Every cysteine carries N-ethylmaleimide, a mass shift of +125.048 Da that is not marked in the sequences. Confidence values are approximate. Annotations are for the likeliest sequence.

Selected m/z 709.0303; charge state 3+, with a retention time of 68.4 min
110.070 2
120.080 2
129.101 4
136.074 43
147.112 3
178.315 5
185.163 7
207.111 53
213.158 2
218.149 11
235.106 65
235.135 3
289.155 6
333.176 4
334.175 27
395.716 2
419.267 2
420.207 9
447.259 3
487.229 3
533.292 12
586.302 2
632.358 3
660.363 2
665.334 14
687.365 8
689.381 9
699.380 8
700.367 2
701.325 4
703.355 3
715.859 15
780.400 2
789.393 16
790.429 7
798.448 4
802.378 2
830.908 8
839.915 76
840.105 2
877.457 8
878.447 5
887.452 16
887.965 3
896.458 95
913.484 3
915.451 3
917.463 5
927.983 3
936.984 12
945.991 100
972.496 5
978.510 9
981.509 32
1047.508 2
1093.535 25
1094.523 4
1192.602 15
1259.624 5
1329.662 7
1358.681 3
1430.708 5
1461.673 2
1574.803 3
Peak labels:
m/z 147.11: y_1 +K
m/z 218.15: y_2 +A
m/z 333.18: y_3 +D
m/z 420.21: y_4 +S
m/z 533.29: y_5 +L
m/z 632.36: y_6 +V
m/z 689.38: y_7 +G
m/z 790.43: y_8 +T
m/z 395.72: y_8^2+
m/z 877.46: y_9 +S
m/z 978.51: y_10 +T
m/z 1093.54: y_11 +D
m/z 1192.60: y_12 +V
m/z 1329.66: y_13 +H
m/z 665.33: y_13^2+
m/z 1430.71: y_14 +T
m/z 715.86: y_14^2+
m/z 789.39: y_15^2+ +F
m/z 839.92: y_16^2+ +T
m/z 896.46: y_17^2+ +L
m/z 945.99: y_18^2+ +V
m/z 981.51: y_19^2+ +A
m/z 235.11: b_2 +YA
m/z 334.18: b_3 +V
m/z 447.26: b_4 +L
m/z 129.10: y_1-H2O
m/z 830.91: y_16-H2O^2+
m/z 887.45: y_17-H2O^2+
m/z 936.98: y_18-H2O^2+
m/z 972.50: y_19-H2O^2+
m/z 207.11: a_2
m/z 419.27: a_4
m/z 703.36: precursor-NH3^3+
m/z 185.16: int(VL-CO)
m/z 213.16: int(VL)
m/z 487.23: int(TFTH)
m/z 110.07: H immonium
m/z 120.08: F immonium
m/z 136.07: Y immonium
Suggested sequence: YAVLTFTHVDTSTGVLSDAK, 0.99
Elemental formula: C95H149N23O32
Precursor mass error: -2.3 ppm
Intensity explained: 89%
Cleavages seen: 19 of 19
Neutral mass: 2124.069 Da
Residues the ladder does not order: none

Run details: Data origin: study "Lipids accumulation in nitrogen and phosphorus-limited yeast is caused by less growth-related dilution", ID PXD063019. Species in the dataset: Yarrowia lipolytica and Rhodotorula toruloides. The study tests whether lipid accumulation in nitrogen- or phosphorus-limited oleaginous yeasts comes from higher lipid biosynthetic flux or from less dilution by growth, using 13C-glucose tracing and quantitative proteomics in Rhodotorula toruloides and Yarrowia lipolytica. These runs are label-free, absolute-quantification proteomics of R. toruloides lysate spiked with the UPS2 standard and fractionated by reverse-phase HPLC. Conditions of this sample: strain: IFO0880; material: cells; method: label-free data-dependent acquisition, Orbitrap Fusion Lumos. The enzyme used for digestion was trypsin. The data were collected using HCD fragmentation.